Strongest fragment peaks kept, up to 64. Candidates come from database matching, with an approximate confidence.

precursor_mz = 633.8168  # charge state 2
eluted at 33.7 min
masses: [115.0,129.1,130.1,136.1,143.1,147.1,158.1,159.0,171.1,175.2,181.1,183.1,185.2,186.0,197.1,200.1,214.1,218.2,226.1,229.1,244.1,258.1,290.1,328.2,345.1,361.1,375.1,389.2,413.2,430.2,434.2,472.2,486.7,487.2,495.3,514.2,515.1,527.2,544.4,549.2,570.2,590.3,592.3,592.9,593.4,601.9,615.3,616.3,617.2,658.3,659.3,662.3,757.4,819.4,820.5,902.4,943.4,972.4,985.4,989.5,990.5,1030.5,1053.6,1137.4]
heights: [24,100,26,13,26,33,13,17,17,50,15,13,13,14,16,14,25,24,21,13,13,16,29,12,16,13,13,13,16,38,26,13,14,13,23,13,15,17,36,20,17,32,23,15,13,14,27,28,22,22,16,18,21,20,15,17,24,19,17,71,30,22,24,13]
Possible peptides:
#1 (carb)-AVSM(ox)ARPYNAK, highly likely, 90%
Modifications: carbamylation on the N-terminus and oxidation on M4 | Intensity explained: 30% | Bond coverage: 7 of 10 | Protein: Universal stress protein A (uspA, P0AED2) | Position in protein: 23-33 | Organism: Escherichia coli | Measured neutral mass: 1265.619 Da
Assigned peaks: 147.1 y1, 218.2 y2, 495.3 y4, 592.3 y5, 819.4 y7, 1053.6 y9, 527.2 y9²⁺, 115.0 b1, 214.1 b2, 129.1 y1-H2O, 200.1 y2-H2O, 430.2 b4-H2O, 658.3 b6-NH3, 186.0 a2, 136.1 Imm-Y

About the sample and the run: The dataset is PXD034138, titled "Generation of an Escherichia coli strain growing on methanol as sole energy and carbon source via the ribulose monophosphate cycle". Sample: Escherichia coli. The proteins had been digested by trypsin. Measured on Orbitrap Fusion Lumos. The fragment scans are low resolution (about ±0.5 m/z).